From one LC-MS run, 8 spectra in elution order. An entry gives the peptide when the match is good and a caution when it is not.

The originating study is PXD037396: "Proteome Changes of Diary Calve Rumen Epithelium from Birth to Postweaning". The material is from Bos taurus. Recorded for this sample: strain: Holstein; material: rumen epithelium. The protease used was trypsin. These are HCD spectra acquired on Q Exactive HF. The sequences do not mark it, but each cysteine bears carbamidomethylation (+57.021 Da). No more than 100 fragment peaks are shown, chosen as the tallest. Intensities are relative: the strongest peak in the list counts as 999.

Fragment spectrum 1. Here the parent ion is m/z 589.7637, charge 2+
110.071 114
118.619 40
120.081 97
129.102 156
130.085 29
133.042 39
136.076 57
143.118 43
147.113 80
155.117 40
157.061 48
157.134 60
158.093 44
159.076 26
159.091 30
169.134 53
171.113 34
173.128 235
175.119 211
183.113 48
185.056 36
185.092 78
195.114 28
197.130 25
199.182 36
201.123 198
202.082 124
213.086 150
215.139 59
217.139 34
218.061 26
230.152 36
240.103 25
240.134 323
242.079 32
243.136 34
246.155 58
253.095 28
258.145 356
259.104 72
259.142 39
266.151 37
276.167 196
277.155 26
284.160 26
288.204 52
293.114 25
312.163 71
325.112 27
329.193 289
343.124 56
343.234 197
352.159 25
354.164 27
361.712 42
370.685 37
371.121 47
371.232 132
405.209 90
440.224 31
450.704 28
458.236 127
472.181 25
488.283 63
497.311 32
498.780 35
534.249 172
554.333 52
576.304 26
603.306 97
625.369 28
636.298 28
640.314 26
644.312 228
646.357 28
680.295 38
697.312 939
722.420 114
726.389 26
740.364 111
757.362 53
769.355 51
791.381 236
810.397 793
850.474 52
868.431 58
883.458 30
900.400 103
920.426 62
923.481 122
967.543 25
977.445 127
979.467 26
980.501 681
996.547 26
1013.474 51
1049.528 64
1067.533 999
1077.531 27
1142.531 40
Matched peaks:
F immonium: 120.081
y1-NH3: 158.093
W immonium: 159.091
y1: 175.119
b2-NH3: 185.056
b2: 202.082
b3-NH3: 242.079
b3: 259.104
y3-NH3: 312.163
y3: 329.193
b4-NH3: 371.121
y4-H2O: 440.224
y4: 458.236
y5: 644.312
y6: 791.381
y7: 920.426
y8: 977.445
Match: SNGEFWEPGR - 0.99
Modifications: none; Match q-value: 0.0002; Residues whose order the peaks leave open: S1-N2, P8-G9

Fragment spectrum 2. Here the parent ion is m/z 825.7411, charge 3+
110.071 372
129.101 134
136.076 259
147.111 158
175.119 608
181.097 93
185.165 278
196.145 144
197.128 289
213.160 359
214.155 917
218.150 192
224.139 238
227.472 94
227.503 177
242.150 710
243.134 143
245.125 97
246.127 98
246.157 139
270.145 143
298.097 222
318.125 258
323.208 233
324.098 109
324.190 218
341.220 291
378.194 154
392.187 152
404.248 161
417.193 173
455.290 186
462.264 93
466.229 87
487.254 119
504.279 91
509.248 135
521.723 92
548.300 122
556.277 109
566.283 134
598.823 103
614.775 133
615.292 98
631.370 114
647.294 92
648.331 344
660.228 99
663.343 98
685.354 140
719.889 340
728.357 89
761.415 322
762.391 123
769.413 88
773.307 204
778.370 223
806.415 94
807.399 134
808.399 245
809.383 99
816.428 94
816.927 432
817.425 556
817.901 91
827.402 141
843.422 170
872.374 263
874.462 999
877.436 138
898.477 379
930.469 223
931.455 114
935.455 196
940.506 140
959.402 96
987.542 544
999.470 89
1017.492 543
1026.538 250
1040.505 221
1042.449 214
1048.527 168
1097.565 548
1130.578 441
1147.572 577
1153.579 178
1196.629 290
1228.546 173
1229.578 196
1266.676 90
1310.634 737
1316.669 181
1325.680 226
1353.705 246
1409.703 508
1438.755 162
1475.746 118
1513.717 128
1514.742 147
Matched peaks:
H immonium: 110.071
y1-H2O: 129.101
Y immonium: 136.076
y1: 147.111
y4: 378.194
y11(2+): 509.248
b9-H2O(2+): 521.723
y6: 548.300
b11-H2O(2+): 614.775
b5: 660.228
y7: 685.354
b6: 773.307
y9: 843.422
b7: 872.374
y10: 930.469
b8: 959.402
y11-H2O: 999.470
y11: 1017.492
b20-H2O(2+): 1040.505
b9-H2O: 1042.449
y12: 1130.578
y23-H2O(2+): 1147.572
b11-H2O: 1228.546
y14: 1316.669
Match: YEHDDIVSTVSVLSSGTHAVSGSK - 0.99
Modifications: none; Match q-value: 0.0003; Residues whose order the peaks leave open: Y1-D5, T9-V10, S11-V12, G16-T17, A19-V20, S21-S23
Probable second peptide in the scan: LVLEVAQHLGESTVR, 2+, precursor 825.96. Ions: y1 175.119, b2 213.160, y4 462.264, y6 648.331, y7 761.415, y10 1097.565, y11 1196.629, y12 1325.680, y13 1438.755

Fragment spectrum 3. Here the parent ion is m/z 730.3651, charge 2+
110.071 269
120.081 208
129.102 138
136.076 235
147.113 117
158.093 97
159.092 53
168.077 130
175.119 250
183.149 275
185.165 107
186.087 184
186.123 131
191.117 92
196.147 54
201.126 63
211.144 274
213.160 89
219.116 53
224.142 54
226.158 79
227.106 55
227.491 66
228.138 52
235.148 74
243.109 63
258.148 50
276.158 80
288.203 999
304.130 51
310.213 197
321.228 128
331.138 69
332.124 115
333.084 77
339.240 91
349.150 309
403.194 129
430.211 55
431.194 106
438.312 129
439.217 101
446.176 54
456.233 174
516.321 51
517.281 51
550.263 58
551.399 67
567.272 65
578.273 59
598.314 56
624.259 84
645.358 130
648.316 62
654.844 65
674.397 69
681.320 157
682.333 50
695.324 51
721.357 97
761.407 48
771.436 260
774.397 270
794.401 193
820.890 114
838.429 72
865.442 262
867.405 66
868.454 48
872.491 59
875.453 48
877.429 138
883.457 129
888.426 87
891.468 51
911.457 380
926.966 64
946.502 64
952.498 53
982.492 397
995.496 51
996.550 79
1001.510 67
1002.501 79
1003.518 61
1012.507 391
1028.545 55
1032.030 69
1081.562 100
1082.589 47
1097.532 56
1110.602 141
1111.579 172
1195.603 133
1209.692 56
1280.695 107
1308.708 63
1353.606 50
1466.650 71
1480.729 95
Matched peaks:
F immonium: 120.081
y1-H2O: 129.102
Y immonium: 136.076
y1: 147.113
a2: 158.093
b2-H2O: 168.077
b2: 186.087
y2-H2O: 258.148
y2: 276.158
b3-H2O: 331.138
b3-NH3: 332.124
b3: 349.150
b4-H2O: 430.211
b4-NH3: 431.194
y3: 439.217
y4: 567.272
b6-H2O: 648.316
y5: 681.320
precursor-H2O(2+): 721.357
y6: 794.401
y7: 865.442
y8: 1012.507
y9: 1111.579
Match: QGYVFALNQYEK - 0.99
Modifications: none; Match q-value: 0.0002; Residues whose order the peaks leave open: Q1-G2

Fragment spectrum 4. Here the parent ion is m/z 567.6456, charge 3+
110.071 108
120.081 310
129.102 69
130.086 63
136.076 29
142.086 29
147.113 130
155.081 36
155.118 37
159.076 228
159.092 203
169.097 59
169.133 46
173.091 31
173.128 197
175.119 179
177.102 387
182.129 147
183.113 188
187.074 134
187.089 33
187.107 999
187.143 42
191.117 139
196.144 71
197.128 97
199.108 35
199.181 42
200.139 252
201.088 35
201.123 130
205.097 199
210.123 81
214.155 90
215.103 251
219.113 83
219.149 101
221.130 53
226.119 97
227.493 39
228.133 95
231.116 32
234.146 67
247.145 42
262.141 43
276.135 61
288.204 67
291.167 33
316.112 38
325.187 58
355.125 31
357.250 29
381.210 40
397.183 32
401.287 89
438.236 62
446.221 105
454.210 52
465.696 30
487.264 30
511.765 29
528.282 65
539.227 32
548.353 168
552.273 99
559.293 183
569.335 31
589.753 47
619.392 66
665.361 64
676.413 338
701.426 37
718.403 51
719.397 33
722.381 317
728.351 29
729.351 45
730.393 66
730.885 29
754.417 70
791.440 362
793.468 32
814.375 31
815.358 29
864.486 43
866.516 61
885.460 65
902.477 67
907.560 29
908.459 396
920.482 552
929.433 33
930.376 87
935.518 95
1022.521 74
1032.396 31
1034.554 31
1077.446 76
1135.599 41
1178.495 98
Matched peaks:
H immonium: 110.071
y1: 175.119
a2: 214.155
y5-H2O(2+): 325.187
y12(3+): 487.264
y8(2+): 511.765
y9-H2O(2+): 559.293
y12(2+): 730.393
y6: 754.417
y7: 885.460
y8: 1022.521
b9: 1034.554
y9: 1135.599
Match: QLPQVLHMSELLHR - 0.90
Modifications: none; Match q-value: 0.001; Residues whose order the peaks leave open: Q1-L2, P3-V5, E10-H13
Probable second peptide in the scan: GFAFVTFDDHDSVDK, 3+, precursor 567.26. Ions: y1 147.113, b2 205.097, y2 262.141, b3 276.135, y7 815.358, y8 930.376, y9 1077.446, y10 1178.495

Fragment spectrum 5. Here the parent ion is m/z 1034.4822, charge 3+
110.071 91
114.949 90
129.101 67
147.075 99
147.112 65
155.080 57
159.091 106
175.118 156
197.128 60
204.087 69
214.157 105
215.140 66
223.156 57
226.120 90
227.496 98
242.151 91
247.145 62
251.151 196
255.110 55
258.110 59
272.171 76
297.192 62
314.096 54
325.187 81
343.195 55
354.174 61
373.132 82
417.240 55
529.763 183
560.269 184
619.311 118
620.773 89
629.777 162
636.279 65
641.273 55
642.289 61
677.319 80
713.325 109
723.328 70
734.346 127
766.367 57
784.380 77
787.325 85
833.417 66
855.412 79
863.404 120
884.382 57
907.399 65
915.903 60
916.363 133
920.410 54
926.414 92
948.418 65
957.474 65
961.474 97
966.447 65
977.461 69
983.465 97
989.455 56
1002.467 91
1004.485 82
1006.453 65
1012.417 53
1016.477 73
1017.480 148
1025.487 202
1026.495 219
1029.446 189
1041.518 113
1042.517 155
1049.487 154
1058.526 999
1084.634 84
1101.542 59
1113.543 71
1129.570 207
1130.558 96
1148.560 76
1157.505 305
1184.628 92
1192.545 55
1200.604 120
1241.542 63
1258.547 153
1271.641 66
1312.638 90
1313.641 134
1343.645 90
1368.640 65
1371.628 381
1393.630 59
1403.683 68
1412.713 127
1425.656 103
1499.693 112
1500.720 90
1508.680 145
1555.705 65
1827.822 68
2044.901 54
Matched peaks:
y1-H2O: 129.101
y1: 147.112
int(APG): 226.120
b2-NH3: 255.110
int(PGAV): 325.187
int(LQT): 343.195
int(QED): 373.132
y4: 417.240
y11(2+): 529.763
y6: 619.311
b11-H2O(2+): 620.773
b11(2+): 629.777
b12-H2O(2+): 677.319
y7: 734.346
b7: 787.325
y8: 833.417
b16-NH3(2+): 907.399
b16(2+): 915.903
b8: 916.363
y10: 961.474
b9-NH3: 1012.417
b9: 1029.446
y11-NH3: 1041.518
y11: 1058.526
y12: 1129.570
b10: 1157.505
y13: 1200.604
b11-NH3: 1241.542
b11: 1258.547
y14: 1271.641
a12: 1343.645
b12: 1371.628
b13: 1499.693
Match: DRPSESDELQTIQEDSAAAPGAVDAMAAQK - 0.99
Modifications: none; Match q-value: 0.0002; Residues whose order the peaks leave open: D1-D7, E14-S16, G21-A22, A25-M26, A27-Q29
Probable second peptide in the scan: QIANSEGGYVWQVTDMNR, 2+, precursor 1034.48. Ions: y1 175.118, b2 242.151, y5 636.279, y7 863.404, b9 920.410, y8 1049.487, y11 1368.640, y12 1425.656

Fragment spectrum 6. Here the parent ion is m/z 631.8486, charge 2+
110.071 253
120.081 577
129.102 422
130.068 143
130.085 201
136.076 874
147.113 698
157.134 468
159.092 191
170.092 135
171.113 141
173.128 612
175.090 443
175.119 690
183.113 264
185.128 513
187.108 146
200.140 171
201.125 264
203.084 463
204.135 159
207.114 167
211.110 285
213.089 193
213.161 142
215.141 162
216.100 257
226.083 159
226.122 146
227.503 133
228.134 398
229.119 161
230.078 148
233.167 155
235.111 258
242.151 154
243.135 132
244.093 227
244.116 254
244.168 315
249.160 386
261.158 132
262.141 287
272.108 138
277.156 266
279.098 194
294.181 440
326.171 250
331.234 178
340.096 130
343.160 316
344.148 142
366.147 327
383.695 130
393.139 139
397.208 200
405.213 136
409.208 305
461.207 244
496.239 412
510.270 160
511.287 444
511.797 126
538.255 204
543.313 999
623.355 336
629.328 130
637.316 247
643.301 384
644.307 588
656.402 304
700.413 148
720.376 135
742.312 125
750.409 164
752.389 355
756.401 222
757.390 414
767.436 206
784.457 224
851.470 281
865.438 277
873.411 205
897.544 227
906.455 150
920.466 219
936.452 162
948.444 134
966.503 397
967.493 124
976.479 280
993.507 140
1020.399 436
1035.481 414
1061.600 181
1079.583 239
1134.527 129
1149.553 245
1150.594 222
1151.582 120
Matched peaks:
y1-H2O: 129.102
y1-NH3: 130.085
Y immonium: 136.076
y1: 147.113
a2: 175.090
y2-H2O: 200.140
y2-NH3: 201.125
b2: 203.084
int(IPD): 326.171
y3: 331.234
b3: 366.147
int(PDIA): 397.208
int(YLQ): 405.213
y5: 543.313
y6: 656.402
b6: 720.376
y7-NH3: 767.436
y7: 784.457
y8: 897.544
Match: MAYLQIPDIAK - 0.90
Modifications: none; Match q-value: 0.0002; Residues whose order the peaks leave open: M1-A2, P7-D8, I9-A10

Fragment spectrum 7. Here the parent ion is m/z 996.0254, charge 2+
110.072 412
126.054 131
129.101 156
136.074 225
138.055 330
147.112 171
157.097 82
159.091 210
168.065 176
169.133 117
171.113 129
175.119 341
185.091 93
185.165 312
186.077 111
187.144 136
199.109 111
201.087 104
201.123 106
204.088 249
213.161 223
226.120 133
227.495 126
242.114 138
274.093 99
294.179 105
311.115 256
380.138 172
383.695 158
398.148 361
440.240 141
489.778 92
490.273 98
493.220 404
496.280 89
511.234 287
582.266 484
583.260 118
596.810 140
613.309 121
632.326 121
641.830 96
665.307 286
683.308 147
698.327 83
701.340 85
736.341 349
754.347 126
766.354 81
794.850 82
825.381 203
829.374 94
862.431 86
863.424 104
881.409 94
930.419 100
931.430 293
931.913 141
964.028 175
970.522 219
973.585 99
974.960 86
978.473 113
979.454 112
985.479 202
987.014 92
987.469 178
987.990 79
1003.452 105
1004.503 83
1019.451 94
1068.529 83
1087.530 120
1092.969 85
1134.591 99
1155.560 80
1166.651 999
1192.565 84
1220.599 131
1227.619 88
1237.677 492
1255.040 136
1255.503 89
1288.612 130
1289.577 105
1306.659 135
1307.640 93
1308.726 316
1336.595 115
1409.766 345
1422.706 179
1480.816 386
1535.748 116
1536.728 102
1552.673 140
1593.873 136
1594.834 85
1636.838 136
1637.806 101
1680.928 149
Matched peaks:
H immonium: 110.072
y1: 175.119
int(SL): 201.123
int(PVP): 294.179
b2: 311.115
b3-H2O: 380.138
b3: 398.148
b4-H2O: 493.220
b4: 511.234
b5: 582.266
b6-H2O: 665.307
b6: 683.308
b7-H2O: 736.341
b7: 754.347
b8: 825.381
y9: 970.522
precursor-H2O(2+): 987.014
y11: 1166.651
y12: 1237.677
y13: 1308.726
y14: 1409.766
y15: 1480.816
y16: 1593.873
y17: 1680.928
Match: (ac)-MHSLATAAPVPTALAQVDR - 0.99
Modifications: acetylation on the N-terminus; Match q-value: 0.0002; Residues whose order the peaks leave open: M1-H2, P9-V10, P11-D18

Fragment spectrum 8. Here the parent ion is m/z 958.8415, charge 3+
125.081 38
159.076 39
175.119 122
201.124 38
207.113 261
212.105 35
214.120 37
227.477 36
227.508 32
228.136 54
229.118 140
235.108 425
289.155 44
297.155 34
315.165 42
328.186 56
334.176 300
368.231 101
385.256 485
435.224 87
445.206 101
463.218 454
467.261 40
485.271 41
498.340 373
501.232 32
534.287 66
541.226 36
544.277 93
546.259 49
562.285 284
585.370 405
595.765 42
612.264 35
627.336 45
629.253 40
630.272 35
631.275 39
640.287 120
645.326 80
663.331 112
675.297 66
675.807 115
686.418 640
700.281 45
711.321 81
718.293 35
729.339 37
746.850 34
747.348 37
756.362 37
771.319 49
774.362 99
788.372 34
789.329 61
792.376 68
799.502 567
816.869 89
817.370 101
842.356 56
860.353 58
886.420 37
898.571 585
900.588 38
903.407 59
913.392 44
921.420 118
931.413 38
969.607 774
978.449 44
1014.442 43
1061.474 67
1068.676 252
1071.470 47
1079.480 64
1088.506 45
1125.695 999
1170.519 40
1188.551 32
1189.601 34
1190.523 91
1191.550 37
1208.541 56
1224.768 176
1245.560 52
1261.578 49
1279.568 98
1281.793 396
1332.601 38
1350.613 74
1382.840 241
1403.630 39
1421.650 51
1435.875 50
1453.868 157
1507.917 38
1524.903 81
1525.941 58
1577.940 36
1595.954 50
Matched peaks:
int(GT): 159.076
y1: 175.119
int(VT): 201.124
a2: 207.113
int(AAA): 214.120
int(GVA): 228.136
int(VE): 229.118
b2: 235.108
int(AAAT): 315.165
int(VEV): 328.186
b3: 334.176
y3-NH3: 368.231
y3: 385.256
a4: 435.224
b4-H2O: 445.206
b4: 463.218
y4: 498.340
b5-H2O: 544.277
b5: 562.285
y5: 585.370
b6-H2O: 645.326
b6: 663.331
y6: 686.418
b7-H2O: 774.362
b7: 792.376
y7: 799.502
y8: 898.571
b8-H2O: 903.407
b8: 921.420
y9: 969.607
b9: 978.449
b10-H2O: 1061.474
y10: 1068.676
b10: 1079.480
y11: 1125.695
b11-H2O: 1190.523
b11: 1208.541
y12: 1224.768
b12: 1279.568
y13: 1281.793
b13-H2O: 1332.601
b13: 1350.613
y14: 1382.840
b14-H2O: 1403.630
b14: 1421.650
y15-H2O: 1435.875
y15: 1453.868
y16: 1524.903
y17-H2O: 1577.940
y17: 1595.954
Match: SFVEVTEEGTEAAAATGVGVAVITSLPIR - 0.50; alternatively SFVEVTEEGTEAAAATGVGVAVLTSLPIR - 0.50
Mass alone cannot separate the I and L versions.